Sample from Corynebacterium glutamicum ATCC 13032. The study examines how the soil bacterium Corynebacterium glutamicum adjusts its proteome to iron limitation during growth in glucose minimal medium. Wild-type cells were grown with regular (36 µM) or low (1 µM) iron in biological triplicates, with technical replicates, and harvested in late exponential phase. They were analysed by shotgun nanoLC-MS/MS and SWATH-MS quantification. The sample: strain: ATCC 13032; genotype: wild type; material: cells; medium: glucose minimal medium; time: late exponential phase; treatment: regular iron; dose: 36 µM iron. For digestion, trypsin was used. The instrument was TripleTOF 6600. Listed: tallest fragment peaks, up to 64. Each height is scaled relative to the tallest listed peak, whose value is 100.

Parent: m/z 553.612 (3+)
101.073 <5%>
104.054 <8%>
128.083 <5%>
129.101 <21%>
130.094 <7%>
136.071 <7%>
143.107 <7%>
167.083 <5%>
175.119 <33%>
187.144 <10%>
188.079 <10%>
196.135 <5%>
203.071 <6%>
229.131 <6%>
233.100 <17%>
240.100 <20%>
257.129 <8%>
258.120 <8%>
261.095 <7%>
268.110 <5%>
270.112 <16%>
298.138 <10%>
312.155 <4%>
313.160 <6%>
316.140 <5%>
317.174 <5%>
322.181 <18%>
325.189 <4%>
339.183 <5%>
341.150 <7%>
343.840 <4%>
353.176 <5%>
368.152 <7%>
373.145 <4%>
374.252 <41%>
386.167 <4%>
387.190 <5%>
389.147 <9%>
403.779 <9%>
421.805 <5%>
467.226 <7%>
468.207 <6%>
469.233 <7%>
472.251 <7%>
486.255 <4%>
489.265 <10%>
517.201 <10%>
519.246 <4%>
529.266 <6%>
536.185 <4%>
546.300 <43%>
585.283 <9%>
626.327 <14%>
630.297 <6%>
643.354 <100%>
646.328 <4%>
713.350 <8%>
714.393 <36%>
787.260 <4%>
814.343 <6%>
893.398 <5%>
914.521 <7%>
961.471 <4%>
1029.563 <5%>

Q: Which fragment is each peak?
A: 104.05 (imm M), 175.12 (y1), 233.10 (a2), 261.10 (b2), 322.18 (y6(2+)), 374.25 (y3), 386.17 (internal EQQ), 387.19 (internal DSLA), 389.15 (b3), 472.25 (y4-17), 517.20 (b4), 529.27 (y5-17), 546.30 (y5), 626.33 (y6-17), 630.30 (b5), 643.35 (y6), 714.39 (y7), 814.34 (b7-18), 914.52 (y9)

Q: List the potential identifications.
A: MEQQIDSLAPGDAKR
Confidence: 99%

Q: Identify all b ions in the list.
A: b2, b3, b4 and b5.